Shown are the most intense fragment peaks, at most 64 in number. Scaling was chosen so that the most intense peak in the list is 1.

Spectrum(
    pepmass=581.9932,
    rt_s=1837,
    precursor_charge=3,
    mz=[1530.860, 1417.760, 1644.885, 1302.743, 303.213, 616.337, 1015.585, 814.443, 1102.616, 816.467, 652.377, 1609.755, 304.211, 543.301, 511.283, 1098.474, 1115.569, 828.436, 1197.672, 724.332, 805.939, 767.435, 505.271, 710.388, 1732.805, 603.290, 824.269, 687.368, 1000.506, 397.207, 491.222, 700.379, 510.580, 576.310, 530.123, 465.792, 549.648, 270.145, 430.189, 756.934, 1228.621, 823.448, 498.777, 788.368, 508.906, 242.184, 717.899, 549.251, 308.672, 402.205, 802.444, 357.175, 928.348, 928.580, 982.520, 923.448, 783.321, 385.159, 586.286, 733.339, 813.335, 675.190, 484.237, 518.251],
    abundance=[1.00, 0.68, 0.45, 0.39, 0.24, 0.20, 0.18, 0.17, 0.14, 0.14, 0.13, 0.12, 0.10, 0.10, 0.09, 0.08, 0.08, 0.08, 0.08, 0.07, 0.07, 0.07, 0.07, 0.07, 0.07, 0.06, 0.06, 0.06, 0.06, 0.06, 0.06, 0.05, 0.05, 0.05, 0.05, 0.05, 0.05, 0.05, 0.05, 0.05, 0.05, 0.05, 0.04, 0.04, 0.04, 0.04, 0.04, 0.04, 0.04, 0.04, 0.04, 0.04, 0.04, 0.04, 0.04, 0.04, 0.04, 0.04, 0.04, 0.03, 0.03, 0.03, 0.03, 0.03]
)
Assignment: VNLDSLSSLKAPTDKR - 99%
Modifications: none
Theoretical neutral mass: 1742.9527 Da
Precursor mass error: +2.9 ppm
Matched intensity: 59%
Source protein: Lipoprotein (SAMN05444388_101765, A0A1M5H9Y4)
Precursor neutral mass: 1742.958 Da
Order not fixed by the main ion series: S5-L6, S8-K10, P12-D14, K15-R16
What each peak is:
1530.860	y(14)
1417.760	y(13)
1644.885	y(15)
1302.743	y(12)
303.213	y(2)
616.337	y(5)
1015.585	y(9)
814.443	y(15)-NH3(2+)
1102.616	y(10)
543.301	y(10)-NH3(2+)
687.368	y(6)
700.379	y(13)-H2O(2+)
576.310	prec-NH3(3+)
270.145	internal APT
430.189	internal NLDS
242.184	internal LK
308.672	y(5)(2+)

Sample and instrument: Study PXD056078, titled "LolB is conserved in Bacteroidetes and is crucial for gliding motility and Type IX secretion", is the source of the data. The sample analysed here came from Flavobacterium johnsoniae. Protein digestion was performed with trypsin. The instrument used was timsTOF Pro.